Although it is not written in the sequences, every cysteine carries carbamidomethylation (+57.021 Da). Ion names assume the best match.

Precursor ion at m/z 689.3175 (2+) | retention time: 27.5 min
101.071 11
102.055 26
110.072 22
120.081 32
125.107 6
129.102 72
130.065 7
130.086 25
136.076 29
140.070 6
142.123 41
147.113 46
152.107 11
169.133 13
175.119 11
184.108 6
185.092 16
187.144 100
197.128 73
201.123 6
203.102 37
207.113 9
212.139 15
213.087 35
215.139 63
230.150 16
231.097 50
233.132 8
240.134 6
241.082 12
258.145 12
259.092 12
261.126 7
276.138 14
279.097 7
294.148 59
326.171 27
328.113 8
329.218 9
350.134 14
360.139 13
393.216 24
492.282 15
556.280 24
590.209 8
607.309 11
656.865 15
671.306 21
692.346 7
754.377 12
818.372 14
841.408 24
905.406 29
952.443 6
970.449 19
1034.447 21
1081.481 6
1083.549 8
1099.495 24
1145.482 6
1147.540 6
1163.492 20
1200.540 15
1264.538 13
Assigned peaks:
* 147.113 = y1
* 294.148 = y2
* 393.216 = y3
* 556.280 = y4
* 671.306 = y5
* 818.372 = y6
* 905.406 = y7
* 1034.447 = y8
* 1163.492 = y9
* 1264.538 = y10
* 215.139 = b2
* 129.102 = y1-H2O
* 130.086 = y1-NH3
* 230.150 = y2-CH4SO
* 276.138 = y2-H2O
* 329.218 = y3-CH4SO
* 492.282 = y4-CH4SO
* 607.309 = y5-CH4SO
* 754.377 = y6-CH4SO
* 841.408 = y7-CH4SO
* 970.449 = y8-CH4SO
* 1099.495 = y9-CH4SO
* 1145.482 = y9-H2O
* 1200.540 = y10-CH4SO
* 197.128 = b2-H2O
* 326.171 = b3-H2O
* 187.144 = a2
* 203.102 = internal TE-CO
* 213.087 = internal TE-H2O
* 231.097 = internal TE
* 241.082 = internal EE-H2O
* 259.092 = internal EE
* 279.097 = internal DY
* 350.134 = internal SFD
* 360.139 = internal TEE
* 102.055 = imm(E)
* 120.081 = imm(F)
* 136.076 = imm(Y)
Top hit: ITEESFDYVM(+15.99)K
Confidence: 99%
Modified residues: oxidation on M10
Elemental formula: C61H92N12O22S
Monoisotopic mass: 1376.6170 Da
Precursor error: +2.5 ppm
Explained intensity: 79%
Bond coverage: 10 of 10
From protein: Arginine decarboxylase (COPRO5265_0657, B5Y8A8)
Position in protein: 452-462
Species: Coprothermobacter proteolyticus
Residues the ladder does not order: none

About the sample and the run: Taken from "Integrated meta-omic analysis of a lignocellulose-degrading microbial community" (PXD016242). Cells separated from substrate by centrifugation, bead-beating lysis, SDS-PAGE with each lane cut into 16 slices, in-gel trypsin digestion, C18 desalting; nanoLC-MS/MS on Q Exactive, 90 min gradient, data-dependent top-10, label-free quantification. The sample: organism: SEM1b microbial consortium (Ruminiclostridium thermocellum, Coprothermobacter proteolyticus, Methanothermobacter thermautotrophicus and others); material: cells from culture; medium: spruce cellulose medium; time: 23 h. The enzyme used for digestion was trypsin. Fragmentation by HCD; spectra measured on Q Exactive.